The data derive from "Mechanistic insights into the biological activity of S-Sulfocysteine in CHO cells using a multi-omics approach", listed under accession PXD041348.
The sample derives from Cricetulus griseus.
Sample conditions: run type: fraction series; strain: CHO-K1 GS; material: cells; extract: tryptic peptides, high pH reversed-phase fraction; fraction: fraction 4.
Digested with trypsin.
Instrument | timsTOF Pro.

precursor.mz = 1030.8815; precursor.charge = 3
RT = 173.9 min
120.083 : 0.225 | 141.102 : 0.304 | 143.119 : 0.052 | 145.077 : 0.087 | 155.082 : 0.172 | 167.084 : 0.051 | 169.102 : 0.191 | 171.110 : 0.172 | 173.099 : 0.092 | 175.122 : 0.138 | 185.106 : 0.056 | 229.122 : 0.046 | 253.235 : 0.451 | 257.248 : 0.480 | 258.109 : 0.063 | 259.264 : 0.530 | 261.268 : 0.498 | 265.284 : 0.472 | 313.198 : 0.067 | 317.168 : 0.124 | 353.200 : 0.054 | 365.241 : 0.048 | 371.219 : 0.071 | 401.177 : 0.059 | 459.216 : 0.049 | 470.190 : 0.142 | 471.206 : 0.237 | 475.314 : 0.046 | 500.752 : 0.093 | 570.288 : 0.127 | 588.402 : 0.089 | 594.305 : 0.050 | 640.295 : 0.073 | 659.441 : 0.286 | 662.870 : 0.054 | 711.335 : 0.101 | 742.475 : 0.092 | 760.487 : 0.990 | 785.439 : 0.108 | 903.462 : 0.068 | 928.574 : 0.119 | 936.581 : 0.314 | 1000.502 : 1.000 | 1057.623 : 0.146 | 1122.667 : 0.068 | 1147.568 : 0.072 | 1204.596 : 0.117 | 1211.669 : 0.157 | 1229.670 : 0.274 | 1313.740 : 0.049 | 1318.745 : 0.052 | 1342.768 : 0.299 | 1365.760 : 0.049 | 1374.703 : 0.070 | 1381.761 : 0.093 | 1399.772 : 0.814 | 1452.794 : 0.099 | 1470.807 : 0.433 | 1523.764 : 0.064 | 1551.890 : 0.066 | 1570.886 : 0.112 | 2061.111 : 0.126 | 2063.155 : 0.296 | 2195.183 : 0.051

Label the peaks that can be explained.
[(120.083, "imm. F"), (155.082, "GP internal"), (175.122, "y1"), (258.109, "AEG internal"), (470.190, "PAEGD internal"), (475.314, "b2"), (500.752, "y9^2+"), (588.402, "b3"), (659.441, "b4"), (742.475, "b5-18"), (760.487, "b5"), (903.462, "y8"), (928.574, "b7"), (1000.502, "y9"), (1057.623, "b8"), (1147.568, "y10"), (1204.596, "y11"), (1211.669, "b10-18"), (1229.670, "b10"), (1342.768, "b11"), (1374.703, "y13"), (1381.761, "b12-18"), (1399.772, "b12"), (1452.794, "b13-18"), (1470.807, "b13"), (1551.890, "b14-18")]

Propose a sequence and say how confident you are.
  (+304.21)-GILATPAEGDIGAVFGLGFPPC(+57.02)LGGPFR (99%)

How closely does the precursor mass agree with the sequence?
The theoretical value, m/z 1030.8850, yields a relative error of -3.4 ppm.